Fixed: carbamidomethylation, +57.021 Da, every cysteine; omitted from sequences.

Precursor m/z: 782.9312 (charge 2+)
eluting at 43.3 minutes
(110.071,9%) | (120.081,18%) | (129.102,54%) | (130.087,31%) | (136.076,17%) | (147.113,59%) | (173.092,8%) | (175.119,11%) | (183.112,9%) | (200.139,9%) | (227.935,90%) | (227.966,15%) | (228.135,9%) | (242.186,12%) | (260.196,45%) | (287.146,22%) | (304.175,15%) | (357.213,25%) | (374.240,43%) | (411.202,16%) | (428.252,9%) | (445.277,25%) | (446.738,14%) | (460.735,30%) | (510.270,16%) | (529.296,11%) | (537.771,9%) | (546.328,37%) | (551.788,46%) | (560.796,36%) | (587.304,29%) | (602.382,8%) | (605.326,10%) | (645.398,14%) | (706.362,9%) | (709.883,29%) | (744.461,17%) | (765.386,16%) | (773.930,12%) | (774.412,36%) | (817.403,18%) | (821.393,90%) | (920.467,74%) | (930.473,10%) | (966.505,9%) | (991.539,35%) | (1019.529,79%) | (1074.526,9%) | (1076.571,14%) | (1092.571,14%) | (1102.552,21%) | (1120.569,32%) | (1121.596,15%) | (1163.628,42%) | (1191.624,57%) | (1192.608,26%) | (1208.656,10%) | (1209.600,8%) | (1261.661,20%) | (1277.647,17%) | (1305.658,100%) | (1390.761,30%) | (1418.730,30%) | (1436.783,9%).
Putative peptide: FRGPFTDVVTANLK, 0.99
Mods: none
Calculated monoisotopic mass: 1563.8409 Da
Matched intensity: 77%
Cleavages seen: 10 of 13
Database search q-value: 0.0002
From protein: Vesicle-associated membrane protein-associated protein B (VAPB, G5AUM1)
Species: Heterocephalus glaber
Stretches of unproven order: F1-R2, G3-F5
Identified fragments:
(110.071,9%) <?> | (120.081,18%) <imm F> | (129.102,54%) <y1-H2O> | (130.087,31%) <y1-NH3> | (136.076,17%) <?> | (147.113,59%) <y1> | (173.092,8%) <int TA> | (175.119,11%) <?> | (183.112,9%) <?> | (200.139,9%) <int NL-CO> | (227.935,90%) <?> | (227.966,15%) <?> | (228.135,9%) <int NL> | (242.186,12%) <y2-H2O> | (260.196,45%) <y2> | (287.146,22%) <b2-NH3> | (304.175,15%) <b2> | (357.213,25%) <y3-NH3> | (374.240,43%) <y3> | (411.202,16%) <b7++> | (428.252,9%) <y4-NH3> | (445.277,25%) <y4> | (446.738,14%) <?> | (460.735,30%) <b8++> | (510.270,16%) <b9++> | (529.296,11%) <y5-NH3> | (537.771,9%) <?> | (546.328,37%) <y5> | (551.788,46%) <b10-H2O++> | (560.796,36%) <b10++> | (587.304,29%) <b5-H2O> | (602.382,8%) <?> | (605.326,10%) <b5> | (645.398,14%) <y6> | (706.362,9%) <b6> | (709.883,29%) <b13++> | (744.461,17%) <y7> | (765.386,16%) <?> | (773.930,12%) <precursor-H2O++> | (774.412,36%) <precursor-NH3++> | (817.403,18%) <?> | (821.393,90%) <b7> | (920.467,74%) <b8> | (930.473,10%) <?> | (966.505,9%) <?> | (991.539,35%) <a9> | (1019.529,79%) <b9> | (1074.526,9%) <?> | (1076.571,14%) <?> | (1092.571,14%) <?> | (1102.552,21%) <b10-H2O> | (1120.569,32%) <b10> | (1121.596,15%) <?> | (1163.628,42%) <a11> | (1191.624,57%) <b11> | (1192.608,26%) <?> | (1208.656,10%) <?> | (1209.600,8%) <?> | (1261.661,20%) <y12> | (1277.647,17%) <?> | (1305.658,100%) <b12> | (1390.761,30%) <?> | (1418.730,30%) <b13> | (1436.783,9%) <?>.

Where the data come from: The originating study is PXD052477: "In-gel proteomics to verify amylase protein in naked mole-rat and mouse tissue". Organisms in this study: Mus musculus and Heterocephalus glaber. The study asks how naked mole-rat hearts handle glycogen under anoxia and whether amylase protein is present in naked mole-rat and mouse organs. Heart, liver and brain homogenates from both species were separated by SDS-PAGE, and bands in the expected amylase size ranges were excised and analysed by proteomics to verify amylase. Recorded for this sample: extract: in-gel tryptic digest. Peptides were produced with trypsin as the protease. Measured on Orbitrap Exploris 480 (HCD).